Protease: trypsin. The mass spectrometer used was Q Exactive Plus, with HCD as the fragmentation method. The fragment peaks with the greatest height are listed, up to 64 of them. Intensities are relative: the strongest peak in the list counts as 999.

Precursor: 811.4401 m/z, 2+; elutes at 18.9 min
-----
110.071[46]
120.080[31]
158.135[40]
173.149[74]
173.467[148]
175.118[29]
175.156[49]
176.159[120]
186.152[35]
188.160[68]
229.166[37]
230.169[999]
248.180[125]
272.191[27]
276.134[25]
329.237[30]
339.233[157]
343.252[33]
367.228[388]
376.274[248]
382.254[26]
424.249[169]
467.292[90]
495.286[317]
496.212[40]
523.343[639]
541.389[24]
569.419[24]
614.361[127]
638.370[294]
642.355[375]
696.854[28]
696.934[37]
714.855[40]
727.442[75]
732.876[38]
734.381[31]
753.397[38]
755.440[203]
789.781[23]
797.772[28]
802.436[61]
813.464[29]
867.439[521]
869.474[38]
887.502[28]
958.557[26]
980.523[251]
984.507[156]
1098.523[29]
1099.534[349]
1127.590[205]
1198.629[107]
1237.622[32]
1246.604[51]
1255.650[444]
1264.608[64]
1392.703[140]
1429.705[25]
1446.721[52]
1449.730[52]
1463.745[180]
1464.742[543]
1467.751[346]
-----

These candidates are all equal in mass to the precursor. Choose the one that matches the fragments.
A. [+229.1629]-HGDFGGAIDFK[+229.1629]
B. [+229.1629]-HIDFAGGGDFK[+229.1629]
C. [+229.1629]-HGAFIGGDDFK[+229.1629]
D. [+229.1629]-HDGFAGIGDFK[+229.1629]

Option C. Matches among the b and y ions: 10 for A, 8 for B, 18 for C and 8 for D.

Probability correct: 99%
Peak labels: immonium H (110.07) | immonium F (120.08) | tag ion (230.17) | internal-GAF (276.13) | a1 (339.23) | b1 (367.23) | y1 (376.27) | b2 (424.25) | a3 (467.29) | b3 (495.29) | y2 (523.34) | a4 (614.36) | y3 (638.37) | b4 (642.36) | a5 (727.44) | y4 (753.40) | b5 (755.44) | p-18^2+ (802.44) | y6 (867.44) | b7 (869.47) | y7 (980.52) | b8 (984.51) | b9 (1099.53) | y8 (1127.59) | y9 (1198.63) | b10 (1246.60) | y10 (1255.65)